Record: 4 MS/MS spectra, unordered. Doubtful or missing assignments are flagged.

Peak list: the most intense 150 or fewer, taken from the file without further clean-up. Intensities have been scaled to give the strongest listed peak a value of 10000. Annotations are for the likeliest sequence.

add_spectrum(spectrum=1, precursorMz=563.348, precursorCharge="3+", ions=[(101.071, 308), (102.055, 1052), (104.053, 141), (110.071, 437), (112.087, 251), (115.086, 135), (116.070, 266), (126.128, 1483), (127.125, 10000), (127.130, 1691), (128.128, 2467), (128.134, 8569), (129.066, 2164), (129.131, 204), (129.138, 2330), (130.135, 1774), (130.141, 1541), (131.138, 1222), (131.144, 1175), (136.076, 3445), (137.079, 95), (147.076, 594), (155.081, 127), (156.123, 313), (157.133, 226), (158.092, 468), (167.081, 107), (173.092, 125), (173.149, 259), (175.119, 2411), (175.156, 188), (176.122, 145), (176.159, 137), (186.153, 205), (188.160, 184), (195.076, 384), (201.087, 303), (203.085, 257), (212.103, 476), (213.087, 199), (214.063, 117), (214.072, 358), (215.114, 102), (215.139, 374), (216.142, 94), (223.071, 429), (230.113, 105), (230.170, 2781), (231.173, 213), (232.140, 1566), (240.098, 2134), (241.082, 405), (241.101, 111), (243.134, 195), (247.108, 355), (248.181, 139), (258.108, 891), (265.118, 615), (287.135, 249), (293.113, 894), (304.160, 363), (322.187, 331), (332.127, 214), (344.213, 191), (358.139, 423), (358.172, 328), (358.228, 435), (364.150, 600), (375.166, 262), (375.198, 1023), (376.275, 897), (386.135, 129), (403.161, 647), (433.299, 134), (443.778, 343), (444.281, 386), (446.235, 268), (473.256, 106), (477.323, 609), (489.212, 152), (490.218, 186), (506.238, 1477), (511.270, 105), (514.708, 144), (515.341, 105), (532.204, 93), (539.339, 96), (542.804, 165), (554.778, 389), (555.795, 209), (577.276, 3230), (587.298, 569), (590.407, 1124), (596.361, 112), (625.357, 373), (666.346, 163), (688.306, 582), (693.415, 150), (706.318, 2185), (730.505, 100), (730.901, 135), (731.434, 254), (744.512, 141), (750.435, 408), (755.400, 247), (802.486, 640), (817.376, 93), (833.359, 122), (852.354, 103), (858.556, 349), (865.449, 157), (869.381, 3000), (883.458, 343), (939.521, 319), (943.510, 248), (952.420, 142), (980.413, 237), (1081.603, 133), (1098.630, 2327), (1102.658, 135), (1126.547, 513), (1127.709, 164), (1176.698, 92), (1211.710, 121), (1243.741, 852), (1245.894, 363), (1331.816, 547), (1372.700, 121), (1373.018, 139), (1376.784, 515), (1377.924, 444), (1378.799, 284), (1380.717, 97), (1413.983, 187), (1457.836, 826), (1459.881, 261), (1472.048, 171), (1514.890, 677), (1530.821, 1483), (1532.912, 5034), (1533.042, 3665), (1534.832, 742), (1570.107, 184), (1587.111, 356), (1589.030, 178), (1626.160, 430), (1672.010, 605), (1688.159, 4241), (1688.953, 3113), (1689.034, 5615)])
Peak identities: {"376.275": "y1", "477.323": "y2", "590.407": "y3", "802.486": "y5", "358.228": "b1", "443.778": "b4++", "1098.630": "b6", "1211.710": "b7", "344.213": "y4-H2O++", "1081.603": "b6-NH3", "744.512": "a3", "101.071": "immonium Q", "230.170": "cleaved tag", "126.128": "tag reporter", "127.125": "tag reporter", "127.130": "tag reporter", "128.128": "tag reporter", "128.134": "tag reporter", "129.131": "tag reporter", "129.138": "tag reporter", "130.135": "tag reporter", "130.141": "tag reporter", "131.138": "tag reporter", "131.144": "tag reporter", "231.173": "cleaved tag iso1", "444.281": "b4++ iso1"}
Best match: [+229.1629]-QGK[+229.1629]NPDITK[+229.1629]
Confidence: moderate, 65%
Could also be: something unlisted (very weak, 35%)

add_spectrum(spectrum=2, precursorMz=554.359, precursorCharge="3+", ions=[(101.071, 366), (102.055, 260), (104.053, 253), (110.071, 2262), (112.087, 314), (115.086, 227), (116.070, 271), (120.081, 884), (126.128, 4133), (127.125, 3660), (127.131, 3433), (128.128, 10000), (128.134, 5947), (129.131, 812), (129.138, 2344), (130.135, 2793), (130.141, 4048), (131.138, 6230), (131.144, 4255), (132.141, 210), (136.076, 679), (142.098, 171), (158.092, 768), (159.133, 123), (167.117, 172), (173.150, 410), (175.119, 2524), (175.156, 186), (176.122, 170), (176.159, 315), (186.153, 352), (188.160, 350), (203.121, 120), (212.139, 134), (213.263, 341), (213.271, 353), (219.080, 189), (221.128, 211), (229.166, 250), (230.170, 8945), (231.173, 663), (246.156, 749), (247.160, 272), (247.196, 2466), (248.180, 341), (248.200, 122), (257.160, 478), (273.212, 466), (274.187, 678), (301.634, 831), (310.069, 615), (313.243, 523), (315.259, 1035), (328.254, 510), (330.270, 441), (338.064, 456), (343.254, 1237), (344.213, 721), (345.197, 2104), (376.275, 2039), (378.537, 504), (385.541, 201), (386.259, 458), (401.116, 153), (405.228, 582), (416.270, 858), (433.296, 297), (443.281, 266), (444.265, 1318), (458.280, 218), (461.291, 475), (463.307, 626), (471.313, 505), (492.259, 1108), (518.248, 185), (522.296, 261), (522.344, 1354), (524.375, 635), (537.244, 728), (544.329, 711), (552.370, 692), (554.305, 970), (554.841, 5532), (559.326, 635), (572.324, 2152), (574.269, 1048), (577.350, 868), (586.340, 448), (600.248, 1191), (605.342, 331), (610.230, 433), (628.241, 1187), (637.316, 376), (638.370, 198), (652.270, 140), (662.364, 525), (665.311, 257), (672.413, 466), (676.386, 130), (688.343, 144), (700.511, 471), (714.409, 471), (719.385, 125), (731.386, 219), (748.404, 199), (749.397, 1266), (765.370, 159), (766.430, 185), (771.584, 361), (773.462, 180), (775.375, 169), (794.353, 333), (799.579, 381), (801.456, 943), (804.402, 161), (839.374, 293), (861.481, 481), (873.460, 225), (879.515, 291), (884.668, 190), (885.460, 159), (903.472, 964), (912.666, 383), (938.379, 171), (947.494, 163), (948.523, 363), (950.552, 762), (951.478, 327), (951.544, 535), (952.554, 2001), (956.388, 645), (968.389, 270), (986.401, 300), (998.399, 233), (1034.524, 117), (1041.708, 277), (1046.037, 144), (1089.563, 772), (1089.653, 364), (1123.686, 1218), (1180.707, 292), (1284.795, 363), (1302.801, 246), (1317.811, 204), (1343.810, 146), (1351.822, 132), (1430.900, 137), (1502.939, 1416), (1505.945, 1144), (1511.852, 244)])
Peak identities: {"376.275": "y1", "246.156": "y2++", "748.404": "y4", "861.481": "y5", "1317.811": "y7", "343.254": "b1", "700.511": "b2", "799.579": "b3", "912.666": "b4", "1041.708": "b5", "1284.795": "b7", "731.386": "y4-NH3", "315.259": "a1", "771.584": "a3", "884.668": "a4", "101.071": "immonium Q", "102.055": "immonium E", "230.170": "cleaved tag", "126.128": "tag reporter", "127.125": "tag reporter", "127.131": "tag reporter", "128.128": "tag reporter", "128.134": "tag reporter", "129.131": "tag reporter", "129.138": "tag reporter", "130.135": "tag reporter", "130.141": "tag reporter", "131.138": "tag reporter", "131.144": "tag reporter", "132.141": "tag reporter iso1", "231.173": "cleaved tag iso1"}
Best match: [+229.1629]-IK[+229.1629]VLEQDK[+229.1629] picked at isotope +1
Confidence: strong, 90%

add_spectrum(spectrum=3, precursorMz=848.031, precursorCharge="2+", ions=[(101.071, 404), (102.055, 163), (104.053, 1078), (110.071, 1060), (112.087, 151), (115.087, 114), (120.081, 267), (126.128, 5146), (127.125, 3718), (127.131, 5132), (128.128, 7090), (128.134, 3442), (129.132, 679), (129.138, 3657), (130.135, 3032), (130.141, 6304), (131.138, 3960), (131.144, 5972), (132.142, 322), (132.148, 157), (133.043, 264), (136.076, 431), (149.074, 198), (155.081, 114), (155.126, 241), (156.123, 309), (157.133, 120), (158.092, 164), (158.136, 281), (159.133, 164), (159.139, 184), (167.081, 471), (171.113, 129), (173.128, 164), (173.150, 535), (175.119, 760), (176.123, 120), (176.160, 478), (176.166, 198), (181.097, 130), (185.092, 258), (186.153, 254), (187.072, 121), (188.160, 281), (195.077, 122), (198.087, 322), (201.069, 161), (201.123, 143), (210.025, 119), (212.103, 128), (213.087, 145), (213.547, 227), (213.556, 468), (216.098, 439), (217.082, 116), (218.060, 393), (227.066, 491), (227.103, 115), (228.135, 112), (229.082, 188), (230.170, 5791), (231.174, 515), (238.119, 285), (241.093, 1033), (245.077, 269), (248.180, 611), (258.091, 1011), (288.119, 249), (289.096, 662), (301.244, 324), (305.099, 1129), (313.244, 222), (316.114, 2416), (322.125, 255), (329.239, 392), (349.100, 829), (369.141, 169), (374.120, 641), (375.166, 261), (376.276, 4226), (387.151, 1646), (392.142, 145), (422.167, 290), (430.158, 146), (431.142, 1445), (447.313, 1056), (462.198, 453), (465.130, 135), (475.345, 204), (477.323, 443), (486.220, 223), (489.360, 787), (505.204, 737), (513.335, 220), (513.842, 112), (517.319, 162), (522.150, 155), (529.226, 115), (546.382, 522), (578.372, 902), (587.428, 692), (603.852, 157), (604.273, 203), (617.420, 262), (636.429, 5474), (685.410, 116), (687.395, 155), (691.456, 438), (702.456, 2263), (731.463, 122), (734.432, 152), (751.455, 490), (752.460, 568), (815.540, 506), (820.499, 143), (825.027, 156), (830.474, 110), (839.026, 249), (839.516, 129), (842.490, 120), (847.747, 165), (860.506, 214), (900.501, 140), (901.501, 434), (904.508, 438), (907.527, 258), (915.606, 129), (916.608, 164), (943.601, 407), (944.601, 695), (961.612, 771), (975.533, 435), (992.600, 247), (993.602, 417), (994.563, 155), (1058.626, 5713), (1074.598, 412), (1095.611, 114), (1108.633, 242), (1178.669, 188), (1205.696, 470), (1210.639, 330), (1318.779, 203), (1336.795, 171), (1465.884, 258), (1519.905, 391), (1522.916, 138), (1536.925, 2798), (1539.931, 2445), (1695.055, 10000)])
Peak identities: {"376.276": "y1", "489.360": "y2", "636.429": "y3", "751.455": "y4", "992.600": "y6", "702.456": "b2", "815.540": "b3", "943.601": "b4", "1058.626": "b5", "1205.696": "b6", "1318.779": "b7", "734.432": "y4-NH3", "915.606": "a4", "101.071": "immonium Q", "120.081": "immonium F", "230.170": "cleaved tag", "126.128": "tag reporter", "127.125": "tag reporter", "127.131": "tag reporter", "128.128": "tag reporter", "128.134": "tag reporter", "129.132": "tag reporter", "129.138": "tag reporter", "130.135": "tag reporter", "130.141": "tag reporter", "131.138": "tag reporter", "131.144": "tag reporter", "132.142": "tag reporter iso1", "132.148": "tag reporter iso1", "231.174": "cleaved tag iso1", "752.460": "y4 iso1", "916.608": "a4 iso1", "944.601": "b4 iso1", "993.602": "y6 iso1"}
Best match: [+229.1629]-DK[+229.1629]IQDFLK[+229.1629] picked at isotope +1
Confidence: very strong, 98%

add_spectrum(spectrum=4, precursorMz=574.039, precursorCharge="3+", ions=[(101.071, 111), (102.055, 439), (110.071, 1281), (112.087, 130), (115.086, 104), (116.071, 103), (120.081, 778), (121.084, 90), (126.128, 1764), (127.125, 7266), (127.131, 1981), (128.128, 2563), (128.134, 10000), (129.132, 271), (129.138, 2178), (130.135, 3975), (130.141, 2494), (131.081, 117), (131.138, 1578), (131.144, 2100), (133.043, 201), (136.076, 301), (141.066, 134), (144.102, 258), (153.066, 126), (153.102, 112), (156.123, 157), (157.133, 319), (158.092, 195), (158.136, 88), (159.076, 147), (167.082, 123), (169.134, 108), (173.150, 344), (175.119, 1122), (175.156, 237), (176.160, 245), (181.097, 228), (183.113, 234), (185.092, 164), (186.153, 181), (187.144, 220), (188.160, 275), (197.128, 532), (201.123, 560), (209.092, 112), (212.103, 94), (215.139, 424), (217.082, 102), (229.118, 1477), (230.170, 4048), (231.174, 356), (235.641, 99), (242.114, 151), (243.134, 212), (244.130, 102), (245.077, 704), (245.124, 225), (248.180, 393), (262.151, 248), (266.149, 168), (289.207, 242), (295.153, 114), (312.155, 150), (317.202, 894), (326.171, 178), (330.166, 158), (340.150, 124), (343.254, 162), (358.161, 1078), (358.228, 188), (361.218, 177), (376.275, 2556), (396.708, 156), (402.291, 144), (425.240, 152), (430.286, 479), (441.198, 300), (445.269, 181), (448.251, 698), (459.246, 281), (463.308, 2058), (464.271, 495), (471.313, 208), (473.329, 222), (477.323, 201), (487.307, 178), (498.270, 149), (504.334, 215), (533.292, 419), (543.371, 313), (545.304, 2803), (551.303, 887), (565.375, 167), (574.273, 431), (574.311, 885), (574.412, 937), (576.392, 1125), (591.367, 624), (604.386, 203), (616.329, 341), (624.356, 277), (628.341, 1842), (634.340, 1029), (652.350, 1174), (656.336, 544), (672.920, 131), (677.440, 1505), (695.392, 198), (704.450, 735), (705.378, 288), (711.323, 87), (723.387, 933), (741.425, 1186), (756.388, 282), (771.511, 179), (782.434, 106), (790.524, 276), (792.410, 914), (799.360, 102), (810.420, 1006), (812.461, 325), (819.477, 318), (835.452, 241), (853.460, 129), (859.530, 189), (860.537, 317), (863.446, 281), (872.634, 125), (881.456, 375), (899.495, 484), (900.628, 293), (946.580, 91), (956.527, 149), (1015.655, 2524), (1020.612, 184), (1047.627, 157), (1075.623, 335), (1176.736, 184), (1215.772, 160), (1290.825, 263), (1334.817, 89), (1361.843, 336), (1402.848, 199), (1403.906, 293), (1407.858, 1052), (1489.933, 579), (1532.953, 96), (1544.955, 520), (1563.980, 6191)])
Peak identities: {"376.275": "y1", "504.334": "y2", "591.367": "y3", "704.450": "y4", "819.477": "y5", "1176.736": "y6", "317.202": "b1", "430.286": "b2", "543.371": "b3", "900.628": "b4", "1015.655": "b5", "1215.772": "b7", "487.307": "y2-NH3", "289.207": "a1", "402.291": "a2", "872.634": "a4", "101.071": "immonium Q", "230.170": "cleaved tag", "126.128": "tag reporter", "127.125": "tag reporter", "127.131": "tag reporter", "128.128": "tag reporter", "128.134": "tag reporter", "129.132": "tag reporter", "129.138": "tag reporter", "130.135": "tag reporter", "130.141": "tag reporter", "131.138": "tag reporter", "131.144": "tag reporter", "231.174": "cleaved tag iso1"}
Best match: [+229.1629]-SLLK[+229.1629]DISQK[+229.1629] picked at isotope +1
Confidence: very strong, 99%

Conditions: Taxonomy: Homo sapiens. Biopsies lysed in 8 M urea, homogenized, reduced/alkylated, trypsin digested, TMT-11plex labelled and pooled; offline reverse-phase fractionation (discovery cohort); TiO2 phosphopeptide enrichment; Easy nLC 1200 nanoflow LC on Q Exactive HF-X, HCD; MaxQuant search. Enzyme used for proteolysis: trypsin. For these measurements the instrument was Q Exactive HF-X. Multiply charged fragments may be listed at their singly charged m/z, since the data were charge-deconvoluted.